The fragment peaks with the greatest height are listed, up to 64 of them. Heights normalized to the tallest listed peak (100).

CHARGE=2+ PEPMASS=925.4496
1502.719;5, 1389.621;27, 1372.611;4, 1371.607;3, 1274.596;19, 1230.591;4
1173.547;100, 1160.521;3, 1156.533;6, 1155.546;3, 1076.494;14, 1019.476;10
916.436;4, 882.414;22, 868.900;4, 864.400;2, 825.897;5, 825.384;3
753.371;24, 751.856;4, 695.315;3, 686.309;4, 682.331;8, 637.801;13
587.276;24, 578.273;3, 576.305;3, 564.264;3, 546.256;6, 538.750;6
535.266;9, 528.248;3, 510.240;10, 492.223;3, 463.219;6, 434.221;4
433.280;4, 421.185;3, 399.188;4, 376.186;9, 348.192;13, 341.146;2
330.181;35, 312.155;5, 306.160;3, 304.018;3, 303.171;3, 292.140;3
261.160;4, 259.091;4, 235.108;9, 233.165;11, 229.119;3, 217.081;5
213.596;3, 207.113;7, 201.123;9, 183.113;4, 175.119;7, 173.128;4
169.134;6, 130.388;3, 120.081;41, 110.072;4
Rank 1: ISFIDTPGHEAFTQMR
Confidence: confident, 99%
Modified residues: none
Theoretical neutral mass: 1848.8829 Da
Bond coverage: 15 of 15
From protein: Translation initiation factor IF-2 (infB, A0AAI8MKP0)
Measured neutral mass: 1848.885 Da
Explained peaks:
- y10, 1173.55
- imm(F), 120.08
- b3-H2O, 330.18
- y12, 1389.62
- y10^2, 587.28
- y6, 753.37
- y7, 882.41
- y11, 1274.60
- y9, 1076.49
- y11^2, 637.80
- b3, 348.19
- internal-FI-CO, 233.17
- y8^2, 510.24
- y8, 1019.48
- internal-SF, 235.11
- y4, 535.27
- internal-FID, 376.19
- b2, 201.12
- y5, 682.33
- internal-SF-CO, 207.11
- y1, 175.12
- internal-SFID, 463.22
- y9^2, 538.75
- y13, 1502.72
- internal-DT, 217.08
- b2-H2O, 183.11
- y3, 434.22
- imm(H), 110.07
- y12-H2O isotope, 1372.61
- y15^2, 868.90
- precursor-H2O^2, 916.44
- a2, 173.13
- y13^2, 751.86
- y12-H2O^2, 686.31
- internal-FI, 261.16
- y14^2, 825.38
- internal-PGHE, 421.19
- b5, 576.31
- y2, 306.16
- y12-H2O, 1371.61
- internal-PGH, 292.14
- y10-H2O^2, 578.27
- internal-ID, 229.12
- y12^2, 695.32
- internal-PGHEA, 492.22
- y10-H2O, 1155.55
- y7-H2O, 864.40

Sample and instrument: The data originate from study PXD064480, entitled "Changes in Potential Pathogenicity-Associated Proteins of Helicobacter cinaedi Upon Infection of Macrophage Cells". Biological source: Helicobacter cinaedi CCUG 18818 = ATCC BAA-847. Conditions of this sample: strain: ATCC BAA-847. Digest: trypsin. The peptides were measured on Q Exactive HF.